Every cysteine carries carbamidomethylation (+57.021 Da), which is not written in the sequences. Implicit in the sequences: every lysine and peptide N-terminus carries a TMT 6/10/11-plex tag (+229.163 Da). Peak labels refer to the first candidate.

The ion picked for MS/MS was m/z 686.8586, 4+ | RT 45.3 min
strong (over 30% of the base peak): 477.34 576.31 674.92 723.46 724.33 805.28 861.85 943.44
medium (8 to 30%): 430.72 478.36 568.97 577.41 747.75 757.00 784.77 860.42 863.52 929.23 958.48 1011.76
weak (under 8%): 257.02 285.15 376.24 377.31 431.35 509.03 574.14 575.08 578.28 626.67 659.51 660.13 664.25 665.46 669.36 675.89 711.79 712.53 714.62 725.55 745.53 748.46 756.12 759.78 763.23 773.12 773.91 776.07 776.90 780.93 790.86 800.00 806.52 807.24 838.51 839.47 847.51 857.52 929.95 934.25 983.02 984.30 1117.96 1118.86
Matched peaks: 376.24 is y1 | 430.72 is y5++ | 477.34 is y2 | 478.36 is y2 iso1 | 568.97 is y7++ | 576.31 is y3 | 577.41 is y3 iso1 | 674.92 is b14+++ | 711.79 is b9++ | 723.46 is y4 | 747.75 is b10++ | 757.00 is b16+++ | 805.28 is b11++ | 860.42 is y5 | 861.85 is b12++ | 943.44 is b13++ | 1011.76 is b14++
Sequence: VEQCRDEYLADLYHFVTK
Confidence: 99%
Modifications: only the fixed ones | Chemical formula: C118[13C]8H192N28[15N]2O36S | Precursor mass error: +0.3 ppm | Bond coverage: 9 of 17 | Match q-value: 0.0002

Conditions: Source species: Homo sapiens. Sample conditions: material: cell line lysate. The protease here was trypsin. The instrument in this experiment was Orbitrap Fusion; ions were fragmented by CID. Low-resolution MS/MS; allow 0.5 m/z on fragment masses.